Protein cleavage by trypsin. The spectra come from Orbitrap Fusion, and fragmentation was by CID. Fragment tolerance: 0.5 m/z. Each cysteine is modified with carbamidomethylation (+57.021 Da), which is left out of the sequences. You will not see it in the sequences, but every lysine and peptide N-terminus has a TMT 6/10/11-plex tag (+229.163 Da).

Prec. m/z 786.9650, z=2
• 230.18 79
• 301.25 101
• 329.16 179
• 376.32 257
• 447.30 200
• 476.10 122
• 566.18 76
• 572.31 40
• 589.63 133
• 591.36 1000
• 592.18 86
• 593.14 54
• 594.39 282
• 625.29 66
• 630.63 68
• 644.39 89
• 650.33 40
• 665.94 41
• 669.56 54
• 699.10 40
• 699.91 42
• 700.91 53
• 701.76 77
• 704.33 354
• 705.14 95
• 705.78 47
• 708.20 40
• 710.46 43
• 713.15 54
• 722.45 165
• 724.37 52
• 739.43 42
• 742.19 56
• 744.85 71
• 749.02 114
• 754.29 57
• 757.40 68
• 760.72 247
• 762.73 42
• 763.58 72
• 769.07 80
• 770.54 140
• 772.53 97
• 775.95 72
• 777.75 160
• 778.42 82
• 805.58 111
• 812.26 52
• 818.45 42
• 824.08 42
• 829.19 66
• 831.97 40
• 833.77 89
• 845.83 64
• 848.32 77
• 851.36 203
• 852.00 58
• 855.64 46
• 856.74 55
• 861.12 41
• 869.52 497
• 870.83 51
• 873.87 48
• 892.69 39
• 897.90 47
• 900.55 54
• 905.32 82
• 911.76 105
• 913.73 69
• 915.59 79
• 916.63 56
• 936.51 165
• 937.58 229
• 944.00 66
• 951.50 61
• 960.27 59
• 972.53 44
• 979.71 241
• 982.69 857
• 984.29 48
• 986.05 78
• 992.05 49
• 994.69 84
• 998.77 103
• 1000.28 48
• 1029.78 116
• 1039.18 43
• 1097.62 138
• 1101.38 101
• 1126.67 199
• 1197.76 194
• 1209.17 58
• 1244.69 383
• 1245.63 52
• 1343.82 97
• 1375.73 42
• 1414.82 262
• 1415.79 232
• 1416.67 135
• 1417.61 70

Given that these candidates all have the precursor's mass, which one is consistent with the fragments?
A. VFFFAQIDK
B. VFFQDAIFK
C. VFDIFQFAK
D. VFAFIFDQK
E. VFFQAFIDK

C = VFDIFQFAK.

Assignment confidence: 99%
What each peak is: 301.25: a1, 329.16: b1, 376.32: y1, 447.30: y2, 591.36: b3, 592.18: b3 iso1, 594.39: y3, 704.33: b4, 705.14: b4 iso1, 722.45: y4, 851.36: b5, 869.52: y5, 982.69: y6, 1097.62: y7, 1126.67: b7, 1197.76: b8, 1244.69: y8, 1245.63: y8 iso1